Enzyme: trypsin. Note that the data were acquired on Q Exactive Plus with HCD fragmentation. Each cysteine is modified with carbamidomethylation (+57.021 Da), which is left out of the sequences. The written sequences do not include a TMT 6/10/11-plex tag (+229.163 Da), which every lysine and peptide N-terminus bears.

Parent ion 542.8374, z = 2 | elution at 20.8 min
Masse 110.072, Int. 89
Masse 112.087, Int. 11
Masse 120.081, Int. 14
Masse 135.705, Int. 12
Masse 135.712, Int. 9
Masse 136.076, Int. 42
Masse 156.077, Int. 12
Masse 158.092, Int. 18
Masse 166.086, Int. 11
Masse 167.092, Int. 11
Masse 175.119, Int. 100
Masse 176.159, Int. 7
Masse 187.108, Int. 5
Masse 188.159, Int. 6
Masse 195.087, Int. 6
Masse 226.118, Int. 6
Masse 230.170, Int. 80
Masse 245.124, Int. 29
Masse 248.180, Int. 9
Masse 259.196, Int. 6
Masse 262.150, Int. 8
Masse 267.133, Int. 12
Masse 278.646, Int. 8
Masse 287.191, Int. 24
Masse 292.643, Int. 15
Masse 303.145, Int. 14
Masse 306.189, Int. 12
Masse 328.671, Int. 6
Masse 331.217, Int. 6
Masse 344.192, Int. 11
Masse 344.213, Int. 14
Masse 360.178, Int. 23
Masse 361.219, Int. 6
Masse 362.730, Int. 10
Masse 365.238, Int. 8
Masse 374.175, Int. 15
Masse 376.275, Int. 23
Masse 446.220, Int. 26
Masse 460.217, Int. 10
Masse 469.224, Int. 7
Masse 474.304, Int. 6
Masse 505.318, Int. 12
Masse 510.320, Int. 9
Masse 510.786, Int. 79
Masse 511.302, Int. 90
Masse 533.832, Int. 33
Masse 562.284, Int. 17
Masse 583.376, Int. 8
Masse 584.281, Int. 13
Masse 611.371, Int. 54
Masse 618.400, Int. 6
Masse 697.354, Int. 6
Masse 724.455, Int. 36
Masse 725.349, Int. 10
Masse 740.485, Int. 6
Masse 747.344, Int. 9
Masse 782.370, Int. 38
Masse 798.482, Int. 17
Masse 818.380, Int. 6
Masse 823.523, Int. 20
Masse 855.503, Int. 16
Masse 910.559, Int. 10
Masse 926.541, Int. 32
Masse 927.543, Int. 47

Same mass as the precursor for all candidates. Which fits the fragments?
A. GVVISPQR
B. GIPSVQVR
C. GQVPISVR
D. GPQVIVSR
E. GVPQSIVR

D; GPQVIVSR.

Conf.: 99%
Marked peaks:
m/z 112.09: Imm-R-NH3
m/z 158.09: y1-NH3
m/z 175.12: y1
m/z 230.17: tag ion
m/z 245.12: y2-NH3
m/z 259.20: a1
m/z 262.15: y2
m/z 287.19: b1
m/z 344.19: y3-NH3
m/z 361.22: y3
m/z 474.30: y4
m/z 533.83: prec-H2O++
m/z 583.38: a4
m/z 611.37: b4
m/z 724.46: b5
m/z 798.48: y7
m/z 823.52: b6
m/z 910.56: b7